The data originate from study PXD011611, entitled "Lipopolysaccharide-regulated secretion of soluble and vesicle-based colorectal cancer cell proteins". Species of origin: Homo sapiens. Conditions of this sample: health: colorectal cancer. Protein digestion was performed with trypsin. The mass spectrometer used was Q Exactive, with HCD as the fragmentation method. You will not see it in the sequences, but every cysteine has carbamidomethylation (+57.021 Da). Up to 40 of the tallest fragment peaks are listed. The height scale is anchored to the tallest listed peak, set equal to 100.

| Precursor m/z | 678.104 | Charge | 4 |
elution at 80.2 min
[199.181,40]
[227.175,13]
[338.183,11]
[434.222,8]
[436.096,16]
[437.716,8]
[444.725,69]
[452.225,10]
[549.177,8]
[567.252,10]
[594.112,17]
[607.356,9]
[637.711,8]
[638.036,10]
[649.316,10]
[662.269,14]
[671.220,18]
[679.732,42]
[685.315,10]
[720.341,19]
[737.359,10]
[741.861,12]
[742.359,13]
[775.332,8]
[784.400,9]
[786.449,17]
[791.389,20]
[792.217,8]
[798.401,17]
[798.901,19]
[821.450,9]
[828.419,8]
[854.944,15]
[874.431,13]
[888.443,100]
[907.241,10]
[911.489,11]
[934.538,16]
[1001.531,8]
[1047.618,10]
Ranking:
1. LICCDILDVLDKHLIPAANTGE(me)SK [35%]
2. another sequence or form [65%]
Precursor neutral mass: 2708.387 Da
Peak annotations: 199.181: a2, 227.175: b2, 434.222: y4, 436.096: int. CCD, 444.725: y9^2, 549.177: int. ICCD, 649.316: y6, 662.269: b5, 720.341: y7, 791.389: y8, 798.401: b13^2, 798.901: b13^2 13C, 828.419: y22^3, 854.944: b14^2, 888.443: b7, 911.489: b15^2, 1001.531: y10